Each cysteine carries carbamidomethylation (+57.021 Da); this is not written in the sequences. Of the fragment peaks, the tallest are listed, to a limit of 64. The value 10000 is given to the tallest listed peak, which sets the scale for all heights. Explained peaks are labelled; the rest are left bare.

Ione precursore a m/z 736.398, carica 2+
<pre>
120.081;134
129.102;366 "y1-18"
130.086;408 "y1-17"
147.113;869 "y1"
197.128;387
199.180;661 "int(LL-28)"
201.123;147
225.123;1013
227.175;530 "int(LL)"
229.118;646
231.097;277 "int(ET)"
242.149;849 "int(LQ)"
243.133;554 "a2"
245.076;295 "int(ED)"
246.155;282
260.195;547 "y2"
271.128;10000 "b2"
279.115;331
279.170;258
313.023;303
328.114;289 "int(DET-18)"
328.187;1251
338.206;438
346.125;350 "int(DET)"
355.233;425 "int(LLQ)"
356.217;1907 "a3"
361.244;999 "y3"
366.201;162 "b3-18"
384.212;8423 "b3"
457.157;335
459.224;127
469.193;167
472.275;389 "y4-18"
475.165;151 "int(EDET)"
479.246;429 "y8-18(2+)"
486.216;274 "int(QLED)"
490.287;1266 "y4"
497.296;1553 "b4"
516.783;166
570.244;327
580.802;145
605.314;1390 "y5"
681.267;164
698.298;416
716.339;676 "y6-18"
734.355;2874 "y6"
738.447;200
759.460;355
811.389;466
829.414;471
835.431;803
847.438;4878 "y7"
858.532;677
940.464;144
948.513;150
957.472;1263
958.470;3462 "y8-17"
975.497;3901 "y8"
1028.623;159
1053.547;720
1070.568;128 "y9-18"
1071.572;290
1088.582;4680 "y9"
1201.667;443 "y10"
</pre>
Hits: {"(ac)-DLLLQLEDETLK": "99%"}
Bonds covered: 10 of 11
Protein's organism: Homo sapiens

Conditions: The origin of the sample is Homo sapiens. Proteolytic enzyme: trypsin. Precursors were fragmented using HCD.